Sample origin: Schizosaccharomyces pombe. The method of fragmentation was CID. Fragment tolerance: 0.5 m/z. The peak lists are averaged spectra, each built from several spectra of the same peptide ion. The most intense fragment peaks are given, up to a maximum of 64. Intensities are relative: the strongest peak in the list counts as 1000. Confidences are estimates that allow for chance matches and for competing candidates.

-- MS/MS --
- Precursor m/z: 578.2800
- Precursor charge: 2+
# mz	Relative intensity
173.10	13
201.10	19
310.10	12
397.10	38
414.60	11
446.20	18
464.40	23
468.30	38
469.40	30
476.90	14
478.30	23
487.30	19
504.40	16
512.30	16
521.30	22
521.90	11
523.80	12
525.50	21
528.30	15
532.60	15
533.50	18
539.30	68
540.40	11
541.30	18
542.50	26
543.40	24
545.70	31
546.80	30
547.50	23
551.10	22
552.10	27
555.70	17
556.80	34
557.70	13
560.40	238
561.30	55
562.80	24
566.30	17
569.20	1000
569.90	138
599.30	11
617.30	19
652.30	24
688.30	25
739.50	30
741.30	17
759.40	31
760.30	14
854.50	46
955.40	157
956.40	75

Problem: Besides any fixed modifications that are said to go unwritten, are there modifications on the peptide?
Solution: Modifications to report: none.

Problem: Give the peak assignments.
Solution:
  397.10 y3 +SYK
  468.30 y4 +A
  539.30 y5 +A
  652.30 y6 +L
  739.50 y7 +S
  854.50 y8 +D
  955.40 y9 +T
  478.30 y9 2+
  688.30 b7
  759.40 b8 +A
  521.30 y5-H2O
  569.20 parent-H2O 2+
  540.40 y5 M+1
  760.30 b8 M+1
  956.40 y9 M+1

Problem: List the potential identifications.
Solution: AETDSLAASYK (prob. 0.99)

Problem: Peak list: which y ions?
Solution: y3, y4, y5, y6, y7, y8 and y9.

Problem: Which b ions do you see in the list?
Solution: b7 and b8.

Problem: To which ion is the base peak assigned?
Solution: m/z 569.20 = parent-H2O 2+; the whole peptide after loss of water.

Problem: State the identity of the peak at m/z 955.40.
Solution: The annotation at m/z 955.40 is y9, which stands for the last 9 residues (TDSLAASYK), charge 1+.